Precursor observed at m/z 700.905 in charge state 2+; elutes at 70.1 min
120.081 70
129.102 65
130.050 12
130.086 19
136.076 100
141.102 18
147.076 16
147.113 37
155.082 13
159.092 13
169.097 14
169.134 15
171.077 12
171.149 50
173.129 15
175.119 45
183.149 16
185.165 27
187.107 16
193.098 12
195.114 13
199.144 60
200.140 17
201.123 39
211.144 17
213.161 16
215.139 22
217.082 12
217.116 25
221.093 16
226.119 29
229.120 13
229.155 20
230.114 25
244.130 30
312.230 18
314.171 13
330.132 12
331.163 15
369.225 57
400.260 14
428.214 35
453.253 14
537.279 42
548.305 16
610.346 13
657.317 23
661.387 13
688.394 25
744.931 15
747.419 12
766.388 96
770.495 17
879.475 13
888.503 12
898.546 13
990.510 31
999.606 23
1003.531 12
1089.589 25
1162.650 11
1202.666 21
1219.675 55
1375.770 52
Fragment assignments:
  147.113 y(1)
  548.305 y(6)
  661.387 y(7)
  990.510 y(10)
  1089.589 y(11)
  1202.666 y(12)
  199.144 b(2)
  312.230 b(3)
  129.102 y(1)-18
  130.086 y(1)-17
  200.140 y(2)-18
  201.123 y(2)-17
  171.149 a(2)
Candidates, best first: {"VVIVDDVITAGTAK": 0.90}
Modifications: none
Chemical formula: C62H109N15O21
Matched intensity: 25%
Bond coverage: 6 of 13
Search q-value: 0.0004
Residues whose order the peaks leave open: D5-V7, T9-A13

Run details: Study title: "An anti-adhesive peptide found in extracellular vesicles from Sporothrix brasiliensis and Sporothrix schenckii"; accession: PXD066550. The sample was sourced from Sporothrix sp. Digestion was done with trypsin. Measured on Orbitrap Exploris 480 (HCD).